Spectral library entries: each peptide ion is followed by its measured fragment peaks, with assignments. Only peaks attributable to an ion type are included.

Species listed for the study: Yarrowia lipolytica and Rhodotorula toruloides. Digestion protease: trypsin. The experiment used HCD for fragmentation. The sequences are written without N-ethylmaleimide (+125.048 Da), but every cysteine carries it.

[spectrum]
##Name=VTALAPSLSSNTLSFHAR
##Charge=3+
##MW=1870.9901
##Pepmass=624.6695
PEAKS
mz:1119.548 ab:0.253 = y10
mz:1032.523 ab:0.088 = y9
mz:836.444 ab:0.131 = y16 2+
mz:800.930 ab:0.065 = y15 2+
mz:744.383 ab:0.455 = y14 2+
mz:730.399 ab:0.063 = y6
mz:708.863 ab:1.000 = y13 2+
mz:700.351 ab:0.076 = y13-NH3 2+
mz:699.862 ab:0.097 = y13-H2O 2+
mz:617.315 ab:0.137 = y5
mz:616.823 ab:0.063 = y11 2+
mz:438.271 ab:0.054 = b5-H2O
mz:357.211 ab:0.099 = internal-TALA
mz:286.174 ab:0.092 = internal-TAL
mz:254.148 ab:0.144 = b3-H2O
mz:201.122 ab:0.084 = b2
mz:185.091 ab:0.057 = internal-PS
mz:183.112 ab:0.058 = b2-H2O
mz:175.117 ab:0.073 = y1
mz:173.127 ab:0.127 = a2
mz:120.080 ab:0.064 = immonium F
mz:110.070 ab:0.029 = immonium H
Probability: 0.99

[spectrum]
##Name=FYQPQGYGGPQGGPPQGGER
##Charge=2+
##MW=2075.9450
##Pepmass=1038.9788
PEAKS
mz:1638.757 ab:0.368 = y17
mz:1541.712 ab:0.046 = y16
mz:1413.651 ab:0.201 = y15
mz:1356.632 ab:0.080 = y14
mz:1193.564 ab:0.391 = y13
mz:1136.539 ab:0.140 = y12
mz:1079.522 ab:0.204 = y11
mz:884.396 ab:0.065 = b7
mz:874.906 ab:0.155 = y18-H2O 2+
mz:854.413 ab:0.154 = y9
mz:819.883 ab:1.000 = y17 2+
mz:811.365 ab:0.107 = y17-NH3 2+
mz:797.389 ab:0.089 = y8
mz:740.369 ab:0.153 = y7
mz:707.322 ab:0.044 = y15 2+
mz:439.197 ab:0.084 = b3
mz:418.205 ab:0.093 = y4
mz:311.139 ab:0.065 = b2
mz:283.141 ab:0.162 = a2
mz:226.119 ab:0.066 = internal-QP
mz:175.119 ab:0.036 = y1
mz:136.075 ab:0.049 = immonium Y
mz:120.080 ab:0.020 = immonium F
Probability: 0.99

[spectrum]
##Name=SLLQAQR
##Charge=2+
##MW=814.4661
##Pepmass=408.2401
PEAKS
mz:728.445 ab:0.011 = y6
mz:615.357 ab:1.000 = y5
mz:598.332 ab:0.050 = y5-NH3
mz:502.273 ab:0.587 = y4
mz:485.245 ab:0.109 = y4-NH3
mz:484.261 ab:0.060 = y4-H2O
mz:374.214 ab:0.370 = y3
mz:357.188 ab:0.039 = y3-NH3
mz:314.206 ab:0.028 = b3
mz:308.181 ab:0.060 = y5 2+
mz:303.177 ab:0.045 = y2
mz:299.668 ab:0.033 = y5-NH3 2+
mz:296.196 ab:0.017 = b3-H2O
mz:286.150 ab:0.034 = y2-NH3
mz:251.639 ab:0.011 = y4 2+
mz:242.149 ab:0.063 = internal-LQ
mz:201.122 ab:0.295 = b2
mz:200.103 ab:0.016 = internal-QA
mz:175.118 ab:0.088 = y1
mz:173.128 ab:0.969 = a2
Probability: 0.99